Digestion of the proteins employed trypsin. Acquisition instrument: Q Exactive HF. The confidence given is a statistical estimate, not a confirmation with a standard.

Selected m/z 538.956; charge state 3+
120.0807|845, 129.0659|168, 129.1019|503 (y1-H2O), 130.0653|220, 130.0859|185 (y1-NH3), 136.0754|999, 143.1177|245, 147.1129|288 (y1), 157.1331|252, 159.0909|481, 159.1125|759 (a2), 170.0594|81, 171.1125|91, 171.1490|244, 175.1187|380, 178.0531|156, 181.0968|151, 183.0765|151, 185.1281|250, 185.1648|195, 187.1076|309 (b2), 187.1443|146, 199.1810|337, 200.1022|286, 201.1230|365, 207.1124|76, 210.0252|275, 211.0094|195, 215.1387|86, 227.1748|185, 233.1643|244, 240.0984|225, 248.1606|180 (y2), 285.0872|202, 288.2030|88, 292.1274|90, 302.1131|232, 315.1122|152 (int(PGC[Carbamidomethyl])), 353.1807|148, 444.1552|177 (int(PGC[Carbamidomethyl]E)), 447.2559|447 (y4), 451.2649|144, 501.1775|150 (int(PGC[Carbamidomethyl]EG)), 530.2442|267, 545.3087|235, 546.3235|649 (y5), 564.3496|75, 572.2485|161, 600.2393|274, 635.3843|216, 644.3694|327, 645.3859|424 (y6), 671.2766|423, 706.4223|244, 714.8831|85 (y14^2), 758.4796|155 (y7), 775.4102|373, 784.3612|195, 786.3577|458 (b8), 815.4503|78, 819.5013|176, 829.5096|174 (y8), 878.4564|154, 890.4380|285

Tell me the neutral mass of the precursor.
Taking the proton mass 1.00728 off the m/z and then multiplying by 3 gives 1613.846 Da.

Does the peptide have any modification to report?
Yes, record carbamidomethylation on C5.

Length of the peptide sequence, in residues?
Its length is 16 residues.

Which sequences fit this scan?
SVPGC[Carbamidomethyl]EGVALVVAQTK [confident, 99%]